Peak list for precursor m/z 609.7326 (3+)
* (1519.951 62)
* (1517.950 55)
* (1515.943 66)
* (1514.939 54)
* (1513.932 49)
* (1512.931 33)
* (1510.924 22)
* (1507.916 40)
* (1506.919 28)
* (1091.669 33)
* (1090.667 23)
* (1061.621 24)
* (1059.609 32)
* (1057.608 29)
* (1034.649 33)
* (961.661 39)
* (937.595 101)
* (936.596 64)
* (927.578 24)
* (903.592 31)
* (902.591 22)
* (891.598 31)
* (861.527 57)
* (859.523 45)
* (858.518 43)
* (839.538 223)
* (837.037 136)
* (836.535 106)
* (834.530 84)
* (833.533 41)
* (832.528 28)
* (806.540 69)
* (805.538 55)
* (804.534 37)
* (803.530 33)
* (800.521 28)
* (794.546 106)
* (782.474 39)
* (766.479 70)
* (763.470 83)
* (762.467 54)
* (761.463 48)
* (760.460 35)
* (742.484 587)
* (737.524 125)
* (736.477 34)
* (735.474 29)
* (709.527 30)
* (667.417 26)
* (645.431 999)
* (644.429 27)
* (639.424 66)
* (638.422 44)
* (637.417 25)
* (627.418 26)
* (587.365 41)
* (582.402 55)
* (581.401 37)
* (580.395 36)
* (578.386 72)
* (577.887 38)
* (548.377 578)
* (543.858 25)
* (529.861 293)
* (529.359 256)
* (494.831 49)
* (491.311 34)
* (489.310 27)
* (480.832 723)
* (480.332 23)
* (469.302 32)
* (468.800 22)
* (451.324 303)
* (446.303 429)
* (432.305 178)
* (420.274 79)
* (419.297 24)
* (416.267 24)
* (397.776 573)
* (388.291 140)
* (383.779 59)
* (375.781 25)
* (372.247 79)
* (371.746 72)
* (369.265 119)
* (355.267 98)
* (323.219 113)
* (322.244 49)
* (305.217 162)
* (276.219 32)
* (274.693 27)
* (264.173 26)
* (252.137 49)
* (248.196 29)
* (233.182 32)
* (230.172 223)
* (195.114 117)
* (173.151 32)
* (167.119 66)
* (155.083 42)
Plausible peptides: {"[TMTpro]-K[TMTpro]GPPPPPPK[TMTpro]": 0.99}
Mods: a TMTpro tag on the N-terminus, a TMTpro tag on K1 and a TMTpro tag on K9
Elemental formula: C68[13C]21H146N14[15N]6O19
Error: +8.7 ppm
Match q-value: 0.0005
Assignments: internal GP (155.083) | internal PP-CO (167.119) | internal PP (195.114) | internal GPP (252.137) | y2^2+ (274.693) | intact tag (305.217) | y3^2+ (323.219) | b1^2+ (369.265) | y4^2+ (371.746) | b2^2+ (397.776) | y5^2+ (420.274) | b3^2+ (446.303) | y1 (451.324) | y6^2+ (468.800) | b4^2+ (494.831) | y2 (548.377) | y3-H2O (627.418) | y3 (645.431) | a1 (709.527) | b1 (737.524) | y4 (742.484) | b2 (794.546) | y5 (839.538) | b3 (891.598) | y6 (936.596) | y8 (1090.667)

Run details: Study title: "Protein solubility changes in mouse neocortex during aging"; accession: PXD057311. Sample organism: Mus musculus. The sample: run type: fraction series; material: neocortex; fraction: basic pH fraction 20. Proteins were cut into peptides with trypsin. MS instrument: Orbitrap Exploris 480 | fragmentation: HCD.